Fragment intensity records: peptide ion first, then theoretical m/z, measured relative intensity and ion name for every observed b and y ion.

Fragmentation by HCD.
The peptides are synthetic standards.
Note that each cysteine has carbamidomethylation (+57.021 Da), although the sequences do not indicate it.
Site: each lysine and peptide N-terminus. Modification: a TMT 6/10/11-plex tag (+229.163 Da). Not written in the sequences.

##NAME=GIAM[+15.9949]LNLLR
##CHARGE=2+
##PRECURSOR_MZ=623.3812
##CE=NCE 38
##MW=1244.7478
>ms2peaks
    mz:175.119 ab:100 id:y1
    mz:287.192 ab:24 id:b1
    mz:288.203 ab:9 id:y2
    mz:400.276 ab:27 id:b2
    mz:401.287 ab:9 id:y3
    mz:423.747 ab:2 id:y7++
    mz:471.313 ab:27 id:b3
    mz:515.330 ab:9 id:y4
    mz:618.348 ab:15 id:b4
    mz:628.414 ab:12 id:y5
    mz:731.432 ab:4 id:b5
    mz:845.475 ab:11 id:b6
    mz:846.487 ab:7 id:y7
    mz:958.559 ab:6 id:b7
    mz:959.571 ab:6 id:y8
    mz:1071.643 ab:2 id:b8
END

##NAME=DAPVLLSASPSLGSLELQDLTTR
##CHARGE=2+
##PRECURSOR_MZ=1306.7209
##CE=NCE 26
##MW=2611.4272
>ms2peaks
    mz:175.119 ab:7 id:y1
    mz:276.167 ab:4 id:y2
    mz:345.197 ab:49 id:b1
    mz:377.214 ab:6 id:y3
    mz:416.234 ab:40 id:b2
    mz:490.298 ab:51 id:y4
    mz:513.287 ab:3 id:b3
    mz:605.325 ab:9 id:y5
    mz:612.355 ab:42 id:b4
    mz:725.440 ab:58 id:b5
    mz:733.384 ab:10 id:y6
    mz:838.524 ab:99 id:b6
    mz:846.468 ab:24 id:y7
    mz:925.556 ab:42 id:b7
    mz:944.505 ab:3 id:y18++
    mz:975.511 ab:8 id:y8
    mz:996.593 ab:53 id:b8
    mz:1083.625 ab:100 id:b9
    mz:1088.595 ab:5 id:y9
    mz:1099.107 ab:19 id:y21++
    mz:1134.626 ab:9 id:y22++
    mz:1175.627 ab:5 id:y10
    mz:1232.648 ab:30 id:y11
    mz:1267.710 ab:7 id:b11
    mz:1345.732 ab:7 id:y12
    mz:1380.794 ab:17 id:b12
    mz:1432.764 ab:5 id:y13
    mz:1437.815 ab:5 id:b13
    mz:1524.847 ab:6 id:b14
    mz:1529.817 ab:93 id:y14
    mz:1616.849 ab:46 id:y15
    mz:1637.931 ab:3 id:b15
    mz:1687.886 ab:22 id:y16
    mz:1766.974 ab:8 id:b16
    mz:1774.918 ab:48 id:y17
    mz:1880.058 ab:4 id:b17
    mz:1888.002 ab:12 id:y18
END

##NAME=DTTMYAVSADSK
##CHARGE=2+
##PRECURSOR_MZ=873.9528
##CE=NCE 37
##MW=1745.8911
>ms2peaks
    mz:345.197 ab:39 id:b1
    mz:376.276 ab:22 id:y1
    mz:418.240 ab:12 id:y6++
    mz:446.245 ab:23 id:b2
    mz:463.308 ab:100 id:y2
    mz:547.292 ab:48 id:b3
    mz:578.335 ab:16 id:y3
    mz:649.372 ab:16 id:y4
    mz:651.334 ab:3 id:y10++
    mz:678.333 ab:57 id:b4
    mz:736.404 ab:42 id:y5
    mz:835.472 ab:23 id:y6
    mz:841.396 ab:58 id:b5
    mz:906.509 ab:28 id:y7
    mz:912.433 ab:62 id:b6
    mz:1011.502 ab:28 id:b7
    mz:1069.573 ab:19 id:y8
    mz:1098.534 ab:10 id:b8
    mz:1169.571 ab:3 id:b9
    mz:1200.613 ab:8 id:y9
    mz:1284.598 ab:18 id:b10
    mz:1301.661 ab:5 id:y10
    mz:1371.630 ab:2 id:b11
    mz:1402.708 ab:6 id:y11
END

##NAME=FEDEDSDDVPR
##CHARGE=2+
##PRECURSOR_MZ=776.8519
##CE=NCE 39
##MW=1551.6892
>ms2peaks
    mz:175.119 ab:89 id:y1
    mz:272.172 ab:71 id:y2
    mz:371.240 ab:100 id:y3
    mz:377.239 ab:24 id:b1
    mz:486.267 ab:38 id:y4
    mz:506.281 ab:23 id:b2
    mz:601.294 ab:2 id:y5
    mz:621.308 ab:52 id:b3
    mz:688.326 ab:21 id:y6
    mz:750.351 ab:20 id:b4
    mz:803.353 ab:4 id:y7
    mz:865.378 ab:33 id:b5
    mz:932.396 ab:9 id:y8
    mz:952.410 ab:4 id:b6
    mz:1047.422 ab:2 id:y9
    mz:1067.437 ab:16 id:b7
    mz:1176.465 ab:2 id:y10
    mz:1182.464 ab:31 id:b8
    mz:1281.532 ab:2 id:b9
END

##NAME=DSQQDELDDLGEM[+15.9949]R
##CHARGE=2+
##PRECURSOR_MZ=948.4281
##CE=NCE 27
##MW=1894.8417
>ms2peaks
    mz:175.119 ab:26 id:y1
    mz:322.154 ab:34 id:y2
    mz:345.197 ab:68 id:b1
    mz:432.229 ab:16 id:b2
    mz:451.197 ab:2 id:y3
    mz:508.218 ab:11 id:y4
    mz:560.288 ab:20 id:b3
    mz:621.302 ab:100 id:y5
    mz:688.346 ab:15 id:b4
    mz:736.329 ab:53 id:y6
    mz:803.373 ab:74 id:b5
    mz:851.356 ab:7 id:y7
    mz:932.416 ab:21 id:b6
    mz:964.440 ab:7 id:y8
    mz:1045.500 ab:10 id:b7
    mz:1093.483 ab:20 id:y9
    mz:1160.527 ab:45 id:b8
    mz:1208.510 ab:3 id:y10
    mz:1275.554 ab:60 id:b9
    mz:1336.568 ab:2 id:y11
    mz:1388.638 ab:7 id:b10
    mz:1445.659 ab:3 id:b11
    mz:1551.659 ab:5 id:y13
    mz:1574.702 ab:8 id:b12
    mz:1721.737 ab:2 id:b13
END

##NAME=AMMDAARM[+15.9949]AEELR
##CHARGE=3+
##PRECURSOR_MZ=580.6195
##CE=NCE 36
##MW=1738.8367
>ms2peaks
    mz:175.119 ab:45 id:y1
    mz:288.203 ab:100 id:y2
    mz:301.207 ab:10 id:b1
    mz:417.246 ab:14 id:y3
    mz:432.248 ab:9 id:b2
    mz:488.749 ab:12 id:b7++
    mz:531.772 ab:12 id:y9++
    mz:546.288 ab:13 id:y4
    mz:562.267 ab:1 id:b8++
    mz:563.288 ab:6 id:b3
    mz:597.785 ab:3 id:b9++
    mz:617.325 ab:32 id:y5
    mz:654.805 ab:1 id:y11++
    mz:662.306 ab:10 id:b10++
    mz:678.315 ab:71 id:b4
    mz:720.326 ab:3 id:y12++
    mz:726.828 ab:24 id:b11++
    mz:749.352 ab:23 id:b5
    mz:764.361 ab:3 id:y6
    mz:783.370 ab:4 id:b12++
    mz:820.389 ab:10 id:b6
END

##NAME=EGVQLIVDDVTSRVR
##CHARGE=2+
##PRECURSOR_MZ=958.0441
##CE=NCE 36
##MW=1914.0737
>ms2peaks
    mz:175.119 ab:100 id:y1
    mz:274.187 ab:12 id:y2
    mz:359.213 ab:38 id:b1
    mz:416.234 ab:38 id:b2
    mz:416.735 ab:5 id:y7++
    mz:515.303 ab:48 id:b3
    mz:517.320 ab:5 id:y4
    mz:618.368 ab:2 id:y5
    mz:636.867 ab:7 id:y11++
    mz:643.361 ab:62 id:b4
    mz:700.896 ab:2 id:y12++
    mz:717.437 ab:45 id:y6
    mz:756.445 ab:52 id:b5
    mz:778.941 ab:14 id:y14++
    mz:821.454 ab:10 id:b13++
    mz:832.464 ab:48 id:y7
    mz:869.529 ab:33 id:b6
    mz:870.988 ab:12 id:b14++
    mz:968.598 ab:12 id:b7
    mz:1046.559 ab:5 id:y9
    mz:1083.625 ab:43 id:b8
    mz:1159.643 ab:5 id:y10
    mz:1198.652 ab:26 id:b9
    mz:1272.727 ab:5 id:y11
    mz:1400.786 ab:5 id:y12
END

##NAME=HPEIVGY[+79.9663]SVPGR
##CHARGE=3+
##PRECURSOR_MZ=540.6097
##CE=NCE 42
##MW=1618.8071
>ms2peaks
    mz:165.100 ab:1 id:y3++
    mz:175.119 ab:20 id:y1
    mz:184.118 ab:3 id:b1++
    mz:232.140 ab:5 id:y2
    mz:232.645 ab:3 id:b2++
    mz:297.166 ab:64 id:b3++
    mz:329.193 ab:66 id:y3
    mz:353.708 ab:9 id:b4++
    mz:367.229 ab:100 id:b1
    mz:428.262 ab:7 id:y4
    mz:431.753 ab:2 id:b6++
    mz:464.282 ab:3 id:b2
    mz:515.294 ab:18 id:y5
    mz:593.324 ab:53 id:b3
    mz:706.409 ab:12 id:b4
    mz:758.323 ab:8 id:y6
    mz:805.477 ab:2 id:b5
    mz:815.345 ab:37 id:y7
    mz:862.498 ab:1 id:b6
    mz:914.413 ab:14 id:y8
    mz:1027.497 ab:3 id:y9
END

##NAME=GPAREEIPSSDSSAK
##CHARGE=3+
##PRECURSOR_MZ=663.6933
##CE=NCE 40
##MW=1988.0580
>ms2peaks
    mz:287.192 ab:14 id:b1
    mz:306.195 ab:11 id:b4++
    mz:370.716 ab:14 id:b5++
    mz:376.276 ab:50 id:y1
    mz:435.238 ab:100 id:b6++
    mz:447.313 ab:31 id:y2
    mz:455.282 ab:13 id:b3
    mz:491.780 ab:16 id:b7++
    mz:504.264 ab:11 id:y8++
    mz:534.345 ab:30 id:y3
    mz:540.306 ab:10 id:b8++
    mz:560.806 ab:2 id:y9++
    mz:583.822 ab:8 id:b9++
    mz:611.383 ab:3 id:b4
    mz:621.377 ab:75 id:y4
    mz:627.338 ab:6 id:b10++
    mz:684.852 ab:61 id:b11++
    mz:728.367 ab:11 id:b12++
    mz:736.404 ab:19 id:y5
    mz:740.425 ab:4 id:b5
    mz:767.899 ab:2 id:y12++
    mz:771.883 ab:9 id:b13++
    mz:803.418 ab:1 id:y13++
    mz:807.402 ab:8 id:b14++
    mz:823.436 ab:27 id:y6
    mz:851.944 ab:7 id:y14++
    mz:869.468 ab:41 id:b6
    mz:910.468 ab:34 id:y7
    mz:982.552 ab:21 id:b7
    mz:1007.521 ab:71 id:y8
    mz:1120.605 ab:8 id:y9
    mz:1166.637 ab:3 id:b9
    mz:1249.647 ab:2 id:y10
    mz:1368.696 ab:14 id:b11
    mz:1378.690 ab:3 id:y11
    mz:1455.728 ab:2 id:b12
    mz:1542.760 ab:2 id:b13
    mz:1613.797 ab:2 id:b14
END

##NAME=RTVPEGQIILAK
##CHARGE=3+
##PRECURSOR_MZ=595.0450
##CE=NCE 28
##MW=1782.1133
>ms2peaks
    mz:244.163 ab:1 id:b2++
    mz:280.702 ab:4 id:y3++
    mz:293.697 ab:3 id:b3++
    mz:337.244 ab:4 id:y4++
    mz:342.224 ab:1 id:b4++
    mz:376.276 ab:26 id:y1
    mz:406.745 ab:14 id:b5++
    mz:435.256 ab:5 id:b6++
    mz:447.313 ab:71 id:y2
    mz:499.285 ab:72 id:b7++
    mz:555.827 ab:100 id:b8++
    mz:560.397 ab:68 id:y3
    mz:586.387 ab:2 id:b3
    mz:599.374 ab:3 id:y9++
    mz:612.369 ab:75 id:b9++
    mz:668.911 ab:25 id:b10++
    mz:673.481 ab:28 id:y4
    mz:704.430 ab:6 id:b11++
    mz:786.565 ab:4 id:y5
    mz:812.483 ab:1 id:b5
    mz:869.504 ab:1 id:b6
    mz:971.645 ab:2 id:y7
    mz:997.563 ab:7 id:b7
    mz:1110.647 ab:5 id:b8
    mz:1223.731 ab:1 id:b9
END

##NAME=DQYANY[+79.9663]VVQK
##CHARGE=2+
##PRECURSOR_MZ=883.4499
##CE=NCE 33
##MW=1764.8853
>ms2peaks
    mz:345.197 ab:100 id:b1
    mz:376.276 ab:93 id:y1
    mz:473.256 ab:57 id:b2
    mz:504.334 ab:73 id:y2
    mz:603.403 ab:49 id:y3
    mz:636.319 ab:48 id:b3
    mz:702.471 ab:19 id:y4
    mz:707.356 ab:36 id:b4
    mz:821.399 ab:23 id:b5
    mz:945.501 ab:12 id:y5
    mz:1059.544 ab:18 id:y6
    mz:1064.429 ab:19 id:b6
    mz:1130.581 ab:26 id:y7
    mz:1163.497 ab:22 id:b7
    mz:1262.566 ab:19 id:b8
    mz:1293.644 ab:12 id:y8
    mz:1390.624 ab:7 id:b9
END